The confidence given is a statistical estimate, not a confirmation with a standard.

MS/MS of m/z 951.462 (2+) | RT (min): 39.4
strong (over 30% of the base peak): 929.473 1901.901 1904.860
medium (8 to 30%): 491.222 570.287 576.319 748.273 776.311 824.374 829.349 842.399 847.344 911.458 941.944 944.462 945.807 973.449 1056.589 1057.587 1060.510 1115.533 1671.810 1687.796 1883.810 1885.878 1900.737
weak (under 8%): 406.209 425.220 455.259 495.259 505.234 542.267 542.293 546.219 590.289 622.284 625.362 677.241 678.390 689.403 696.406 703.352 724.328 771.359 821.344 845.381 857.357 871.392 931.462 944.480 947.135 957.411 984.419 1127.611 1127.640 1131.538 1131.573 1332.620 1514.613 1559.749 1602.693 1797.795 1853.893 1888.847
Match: DVGAGGLSNAMPELVSDGGR
Confidence: 90%
Other contenders: none close
Share of listed intensity explained: 44% | Bond coverage: 8 of 19 | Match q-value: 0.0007 | Species: Escherichia coli | Observed mass: 1900.909 Da
Ions assigned: y5 at 491.22 | a7 at 542.29 | b7 at 570.29 | y6 at 590.29 | b9 at 771.36 | b10 at 842.40 | y9-H2O at 911.46 | y9 at 929.47 | b11 at 973.45 | y10 at 1060.51 | y11 at 1131.54 | y13 at 1332.62 | y16 at 1559.75 | y18 at 1687.80 | p at 1901.90

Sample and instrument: Species listed for the study: Saccharomyces cerevisiae and Escherichia coli str. K-12 substr. W3110. The study develops a workflow to enrich newly synthesised proteins labelled by BONCAT (azidohomoalanine) using click chemistry and streptavidin affinity capture for metaproteomics. It was tested on a mixture of AHA-labelled E. coli shifted from glucose to lactose and unlabelled yeast. It was then applied to a laboratory biogas reactor community shifted from glucose to ethanol. Proteolysis: trypsin. Instrument = Bruker Daltonics timsTOF series.